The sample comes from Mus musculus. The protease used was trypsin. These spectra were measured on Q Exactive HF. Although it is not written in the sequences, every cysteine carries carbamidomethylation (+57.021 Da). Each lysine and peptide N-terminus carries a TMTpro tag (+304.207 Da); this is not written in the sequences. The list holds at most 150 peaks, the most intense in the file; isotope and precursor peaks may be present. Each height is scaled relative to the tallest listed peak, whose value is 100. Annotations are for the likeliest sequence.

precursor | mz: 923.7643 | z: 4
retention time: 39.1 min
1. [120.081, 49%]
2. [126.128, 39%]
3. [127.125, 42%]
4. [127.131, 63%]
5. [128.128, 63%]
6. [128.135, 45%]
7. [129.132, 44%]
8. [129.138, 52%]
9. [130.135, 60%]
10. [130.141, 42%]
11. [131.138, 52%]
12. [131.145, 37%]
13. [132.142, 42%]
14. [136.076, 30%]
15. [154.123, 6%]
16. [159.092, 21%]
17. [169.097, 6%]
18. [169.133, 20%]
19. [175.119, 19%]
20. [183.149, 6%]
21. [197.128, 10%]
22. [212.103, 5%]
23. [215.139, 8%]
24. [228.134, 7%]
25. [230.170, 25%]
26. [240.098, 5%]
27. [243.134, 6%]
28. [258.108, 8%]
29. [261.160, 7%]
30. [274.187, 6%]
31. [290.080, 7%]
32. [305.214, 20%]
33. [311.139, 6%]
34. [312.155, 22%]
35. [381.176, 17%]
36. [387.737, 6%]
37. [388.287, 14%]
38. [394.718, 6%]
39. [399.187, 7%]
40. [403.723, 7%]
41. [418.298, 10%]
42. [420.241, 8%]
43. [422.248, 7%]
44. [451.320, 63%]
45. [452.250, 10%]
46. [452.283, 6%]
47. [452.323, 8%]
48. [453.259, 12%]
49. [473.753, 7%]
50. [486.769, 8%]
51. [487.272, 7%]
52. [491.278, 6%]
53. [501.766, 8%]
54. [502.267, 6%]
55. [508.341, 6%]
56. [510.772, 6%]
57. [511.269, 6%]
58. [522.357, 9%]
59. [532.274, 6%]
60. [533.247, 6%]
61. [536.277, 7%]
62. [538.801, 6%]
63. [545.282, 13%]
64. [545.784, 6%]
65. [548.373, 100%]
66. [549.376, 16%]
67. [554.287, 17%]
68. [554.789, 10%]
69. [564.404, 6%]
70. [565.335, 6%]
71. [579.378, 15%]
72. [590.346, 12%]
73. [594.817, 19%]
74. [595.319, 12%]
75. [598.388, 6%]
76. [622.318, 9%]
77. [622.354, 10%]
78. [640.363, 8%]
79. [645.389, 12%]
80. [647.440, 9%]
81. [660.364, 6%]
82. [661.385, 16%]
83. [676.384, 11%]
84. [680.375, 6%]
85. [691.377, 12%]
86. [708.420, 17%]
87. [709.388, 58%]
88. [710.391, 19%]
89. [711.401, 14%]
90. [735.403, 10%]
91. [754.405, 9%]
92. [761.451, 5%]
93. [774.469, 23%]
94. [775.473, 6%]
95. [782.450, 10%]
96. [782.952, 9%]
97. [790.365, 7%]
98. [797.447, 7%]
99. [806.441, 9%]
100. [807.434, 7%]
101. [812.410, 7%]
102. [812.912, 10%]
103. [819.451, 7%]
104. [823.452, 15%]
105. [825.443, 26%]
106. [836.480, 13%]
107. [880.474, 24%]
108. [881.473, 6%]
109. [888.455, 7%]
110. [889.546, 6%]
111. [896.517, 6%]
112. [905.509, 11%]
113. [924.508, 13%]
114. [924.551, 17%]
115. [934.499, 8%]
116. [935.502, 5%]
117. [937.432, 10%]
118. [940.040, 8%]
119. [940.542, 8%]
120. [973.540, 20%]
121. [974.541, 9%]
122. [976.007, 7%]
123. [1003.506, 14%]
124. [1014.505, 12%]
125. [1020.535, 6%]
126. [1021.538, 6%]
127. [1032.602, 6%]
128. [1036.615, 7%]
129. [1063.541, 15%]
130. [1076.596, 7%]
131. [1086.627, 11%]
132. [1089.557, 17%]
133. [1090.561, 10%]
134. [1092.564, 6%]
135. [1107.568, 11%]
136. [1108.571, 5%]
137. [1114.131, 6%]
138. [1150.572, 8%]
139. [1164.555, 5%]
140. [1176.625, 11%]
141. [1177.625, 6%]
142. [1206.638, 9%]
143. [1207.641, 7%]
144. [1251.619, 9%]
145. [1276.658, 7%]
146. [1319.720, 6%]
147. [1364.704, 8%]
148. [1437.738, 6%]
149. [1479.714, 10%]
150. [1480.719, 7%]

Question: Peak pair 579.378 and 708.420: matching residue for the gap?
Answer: The separation is 129.042, consistent with glutamate (E) at residue mass 129.043.

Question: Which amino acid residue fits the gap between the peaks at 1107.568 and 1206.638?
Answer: Gap of 99.070 observed, consistent with residue mass 99.068 for valine (V).

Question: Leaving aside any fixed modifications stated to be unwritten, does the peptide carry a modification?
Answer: Yes, this peptide carries oxidation on M1.

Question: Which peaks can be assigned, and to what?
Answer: 128.13 reporter, 127.13 reporter, 451.32 y1, 130.14 reporter, 709.39 b4, 129.14 reporter, 131.14 reporter, 120.08 imm. F, 128.14 reporter, 129.13 reporter, 130.14 reporter, 127.13 reporter, 132.14 reporter, 126.13 reporter, 131.15 reporter, 136.08 imm. Y, 312.16 PVD internal, 973.54 y6, 305.21 tag ion, 710.39 b4 M+1, 1089.56 b8-18, 708.42 y4, 579.38 y3, 836.48 y5, 691.38 b4-18, 645.39 b4-64, 905.51 b6, 1107.57 b8, 1086.63 y7, 1090.56 b8-18 M+1, 782.45 y11^2, 622.35 b3, 452.25 b1, 522.36 y2, 974.54 y6 M+1, 806.44 b5, 1206.64 b9, 782.95 y11^2 M+1, 940.04 y14^2, 452.32 y1 M+1, 258.11 EGA internal, 940.54 y14^2 M+1, 399.19 SPVD internal, 1207.64 b9 M+1, 819.45 y5-17, 565.34 b2, 1021.54 b7 M+1, 1020.54 b7, 1319.72 b10, 240.10 EGA-18 internal, 1108.57 b8 M+1

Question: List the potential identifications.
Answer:
1. M[Oxidation]LGSPVDSVLFYAITTLHNLLLHQEGAK (99%)
Likely also present: ATYATSDFTLLELNNAANPAFNLFWAGWDR/4 at m/z 924.21, with 175.12 y1, 533.25 y4, 640.36 b3, 711.40 b4, 790.37 y6, 937.43 y7, 1014.51 b7, 1164.56 y9, 1479.71 y12